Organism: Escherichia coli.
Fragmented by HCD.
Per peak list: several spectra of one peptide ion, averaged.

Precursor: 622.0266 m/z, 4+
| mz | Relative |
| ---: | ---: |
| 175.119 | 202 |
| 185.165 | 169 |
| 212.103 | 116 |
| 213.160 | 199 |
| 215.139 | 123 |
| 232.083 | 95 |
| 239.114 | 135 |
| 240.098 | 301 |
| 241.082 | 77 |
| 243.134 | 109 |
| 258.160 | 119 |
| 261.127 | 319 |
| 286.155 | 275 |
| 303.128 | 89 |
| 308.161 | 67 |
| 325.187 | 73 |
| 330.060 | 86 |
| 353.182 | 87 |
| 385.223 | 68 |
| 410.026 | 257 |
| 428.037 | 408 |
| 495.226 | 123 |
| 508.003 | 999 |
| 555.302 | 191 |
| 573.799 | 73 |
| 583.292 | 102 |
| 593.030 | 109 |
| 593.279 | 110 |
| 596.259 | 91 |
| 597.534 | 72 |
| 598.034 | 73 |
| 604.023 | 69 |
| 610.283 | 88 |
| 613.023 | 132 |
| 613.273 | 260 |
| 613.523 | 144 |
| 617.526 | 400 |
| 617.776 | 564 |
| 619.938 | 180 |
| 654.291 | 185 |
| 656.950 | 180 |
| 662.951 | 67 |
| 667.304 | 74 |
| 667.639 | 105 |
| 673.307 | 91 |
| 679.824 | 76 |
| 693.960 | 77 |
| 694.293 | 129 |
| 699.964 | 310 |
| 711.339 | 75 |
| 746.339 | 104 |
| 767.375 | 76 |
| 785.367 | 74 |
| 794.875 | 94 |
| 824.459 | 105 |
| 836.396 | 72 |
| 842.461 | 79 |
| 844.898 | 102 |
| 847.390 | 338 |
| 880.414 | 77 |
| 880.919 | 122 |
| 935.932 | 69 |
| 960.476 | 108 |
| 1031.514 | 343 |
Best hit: MKT[Phospho]ET[Phospho]PS[Phospho]VKIVAITADEAGQR [0.90]
Modifications: phosphorylation on T3, phosphorylation on T5 and phosphorylation on S7
Formula: C95H168N27O42P3S
Calculated monoisotopic mass: 2484.0774 Da
Backbone bonds with an ion: 5 of 20
Residues the ladder does not order: M1-V11, A15-Q20
Peak annotations:
mz,ion
175.12,y1
286.16,y2-NH3
597.53,precursor-H3PO4++++
617.53,precursor-H2O++++
617.78,precursor-NH3++++
746.34,y7
847.39,y8
960.48,y9
1031.51,y10